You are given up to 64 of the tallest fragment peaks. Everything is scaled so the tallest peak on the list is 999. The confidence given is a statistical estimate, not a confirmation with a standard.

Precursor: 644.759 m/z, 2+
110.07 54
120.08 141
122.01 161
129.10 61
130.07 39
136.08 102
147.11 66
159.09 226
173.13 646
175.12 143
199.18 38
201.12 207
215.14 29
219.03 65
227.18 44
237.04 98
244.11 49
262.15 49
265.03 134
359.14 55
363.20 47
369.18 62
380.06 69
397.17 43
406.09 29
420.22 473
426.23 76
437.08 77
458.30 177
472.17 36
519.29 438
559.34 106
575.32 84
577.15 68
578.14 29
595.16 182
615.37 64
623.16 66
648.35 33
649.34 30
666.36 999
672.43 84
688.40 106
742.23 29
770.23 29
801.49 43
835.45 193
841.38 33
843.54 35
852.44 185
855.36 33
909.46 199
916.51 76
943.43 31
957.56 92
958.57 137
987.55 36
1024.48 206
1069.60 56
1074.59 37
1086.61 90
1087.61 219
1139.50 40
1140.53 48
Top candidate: C[+45.9877]DDGWFVGTSR - 0.99
Molecular formula: C54H77N15O18S2; Intensity explained: 54%; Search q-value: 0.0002; Observed mass: 1287.503 Da; Order not shown by the fragments: none
Peak assignments:
120.08,imm(F)
122.01,a1
159.09,imm(W)
175.12,y1
237.04,a2
244.11,GW internal
262.15,y2
265.03,b2
359.14,DGW internal
363.20,y3
380.06,b3
420.22,y4
437.08,b4
519.29,y5
595.16,a5
623.16,b5
648.35,y6-H2O
649.34,y6-NH3
666.36,y6
742.23,a6
770.23,b6
852.44,y7
909.46,y8
1024.48,y9
1139.50,y10

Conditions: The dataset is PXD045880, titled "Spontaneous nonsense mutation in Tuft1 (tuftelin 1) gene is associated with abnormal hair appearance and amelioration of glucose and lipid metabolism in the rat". The sample under study is from Rattus norvegicus. The sample: strain: BXH6 recombinant inbred; material: liver; genotype: Tuft1 nonsense mutant. The proteins were cleaved with trypsin. Spectra were acquired by HCD fragmentation; the instrument was Orbitrap Exploris 480.